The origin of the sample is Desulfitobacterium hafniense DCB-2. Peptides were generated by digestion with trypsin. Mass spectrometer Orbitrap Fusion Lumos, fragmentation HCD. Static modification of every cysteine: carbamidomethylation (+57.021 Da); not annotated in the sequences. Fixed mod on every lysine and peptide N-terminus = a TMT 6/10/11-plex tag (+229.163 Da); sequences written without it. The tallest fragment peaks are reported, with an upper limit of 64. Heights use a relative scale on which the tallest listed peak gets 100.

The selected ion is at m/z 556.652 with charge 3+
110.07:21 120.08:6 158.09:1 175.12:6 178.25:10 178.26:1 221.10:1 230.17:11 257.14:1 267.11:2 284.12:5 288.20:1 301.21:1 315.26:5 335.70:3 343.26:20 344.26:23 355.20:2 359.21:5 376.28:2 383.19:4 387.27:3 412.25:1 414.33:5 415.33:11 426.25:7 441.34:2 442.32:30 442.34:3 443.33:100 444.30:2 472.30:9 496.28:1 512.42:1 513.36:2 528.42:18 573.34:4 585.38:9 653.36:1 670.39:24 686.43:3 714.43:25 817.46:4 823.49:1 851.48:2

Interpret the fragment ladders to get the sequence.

The neutral mass calculated from the precursor m/z 556.652 and charge 3+ is 1666.934 Da.

Reading the y ions from the C-terminus, with water plus a proton (19.018) as the start:
y1 175.12: +156.10 = R
y2 288.20: +113.08 = L/I
y3 387.27: +99.07 = V
y(n) 573.34: +186.07 = maybe W, or A + D, or E + G; order not shown
y(n) 670.39: +97.05 = P
y(n) 817.46: +147.07 = F
Final y -> MH+: 850.48 = a gap of unknown composition

b-ion series, N-terminus onward, starting at 1.007 (a proton):
b1 359.21: +358.20 = E with the terminal +229.16
b2 472.30: +113.09 = L/I
b3 585.38: +113.08 = L/I
b4 714.43: +129.05 = E
b5 851.48: +137.05 = H

Sequence with mass gaps: ELLEHFP<186.07>VLR. Any L could be I.

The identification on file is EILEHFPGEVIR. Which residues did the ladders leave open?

186.07 Da is GE, whose residues add up to 186.064.
The whole peptide comes to 1666.925 Da, against 1666.934 measured.

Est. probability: 0.99
Peak identities: 175.12 y1 +R, 288.20 y2 +I, 387.27 y3 +V, 573.34 y5 +GE, 670.39 y6 +P, 335.70 y6²⁺, 817.46 y7 +F, 359.21 b1 +E, 472.30 b2 +I, 585.38 b3 +L, 714.43 b4 +E, 851.48 b5 +H, 426.25 b5²⁺, 158.09 y1-NH3, 653.36 y6-NH3, 444.30 a2, 686.43 a4, 823.49 a5, 284.12 PGE internal, 383.19 PGEV internal, 496.28 PGEVI internal, 110.07 immonium H, 120.08 immonium F, 230.17 tag ion